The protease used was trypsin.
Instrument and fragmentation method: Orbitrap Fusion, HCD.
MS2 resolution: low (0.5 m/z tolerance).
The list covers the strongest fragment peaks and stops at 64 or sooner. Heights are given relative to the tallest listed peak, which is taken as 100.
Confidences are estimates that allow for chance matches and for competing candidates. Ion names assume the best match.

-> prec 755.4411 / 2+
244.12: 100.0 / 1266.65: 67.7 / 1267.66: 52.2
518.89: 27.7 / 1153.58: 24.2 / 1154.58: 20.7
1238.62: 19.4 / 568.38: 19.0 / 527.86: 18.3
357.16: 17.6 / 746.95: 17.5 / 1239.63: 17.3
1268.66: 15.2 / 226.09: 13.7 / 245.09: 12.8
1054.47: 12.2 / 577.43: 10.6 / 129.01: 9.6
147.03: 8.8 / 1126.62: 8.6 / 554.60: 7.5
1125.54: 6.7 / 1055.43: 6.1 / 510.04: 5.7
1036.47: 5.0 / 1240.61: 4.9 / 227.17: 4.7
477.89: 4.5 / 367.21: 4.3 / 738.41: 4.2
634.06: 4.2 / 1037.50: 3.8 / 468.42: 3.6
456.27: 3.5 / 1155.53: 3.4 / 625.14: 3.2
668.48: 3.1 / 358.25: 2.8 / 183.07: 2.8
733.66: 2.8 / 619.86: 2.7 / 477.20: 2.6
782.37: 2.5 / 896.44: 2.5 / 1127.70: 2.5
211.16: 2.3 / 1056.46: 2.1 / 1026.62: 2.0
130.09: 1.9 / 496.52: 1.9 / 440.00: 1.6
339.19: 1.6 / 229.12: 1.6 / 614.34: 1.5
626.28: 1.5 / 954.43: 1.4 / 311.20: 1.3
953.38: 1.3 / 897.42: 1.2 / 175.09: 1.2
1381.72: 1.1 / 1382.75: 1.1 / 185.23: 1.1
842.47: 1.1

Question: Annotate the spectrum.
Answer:
147.03	y1
244.12	y2
357.16	y3
456.27	y4
614.34	y6
211.16	b2
367.21	b3
668.48	b6
782.37	b7
896.44	b8
477.20	b9²⁺
1054.47	b10
527.86	b10²⁺
1153.58	b11
577.43	b11²⁺
1266.65	b12
129.01	y1-H2O
226.09	y2-H2O
1126.62	y11-NH3
1036.47	b10-H2O
518.89	b10-H2O²⁺
568.38	b11-H2O²⁺
183.07	a2
1238.62	a12
358.25	y3 iso1
897.42	b8 iso1
1055.43	b10 iso1
1127.70	y11-NH3 iso1
1154.58	b11 iso1
1267.66	b12 iso1

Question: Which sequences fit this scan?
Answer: PLRTTVNNGTVLPK (prob. 99%)

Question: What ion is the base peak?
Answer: The ion y2 gives the peak at m/z 244.12; it corresponds to the last 2 residues (PK), charge 1+.

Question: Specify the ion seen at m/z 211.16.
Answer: m/z 211.16, ion b2, the first 2 residues (PL), charge 1+.

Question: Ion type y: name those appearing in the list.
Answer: y1, y2, y3, y4 and y6.